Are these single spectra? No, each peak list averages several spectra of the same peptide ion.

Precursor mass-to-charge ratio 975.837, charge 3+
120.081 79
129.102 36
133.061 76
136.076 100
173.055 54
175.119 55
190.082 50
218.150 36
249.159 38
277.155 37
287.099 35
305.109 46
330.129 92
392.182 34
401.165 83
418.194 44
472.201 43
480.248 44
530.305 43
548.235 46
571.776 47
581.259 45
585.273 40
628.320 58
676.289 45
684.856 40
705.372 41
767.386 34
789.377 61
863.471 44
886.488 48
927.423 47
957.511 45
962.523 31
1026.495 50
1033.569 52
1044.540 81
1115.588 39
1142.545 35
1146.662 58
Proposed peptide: QPVYNPATGDVLLEIAEASAEQVNAAVR
ID confidence: 90%
Mods: none
Formula: C127H205N35O44
Backbone bonds with an ion: 7 of 27
Fragment annotation: [(136.076, "Imm-Y"), (1044.540, "y10"), (175.119, "y1"), (886.488, "y8"), (957.511, "y9"), (530.305, "y5"), (585.273, "b5-17"), (1115.588, "y11"), (1142.545, "b11")]

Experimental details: Source species: Escherichia coli. The experiment used HCD for fragmentation.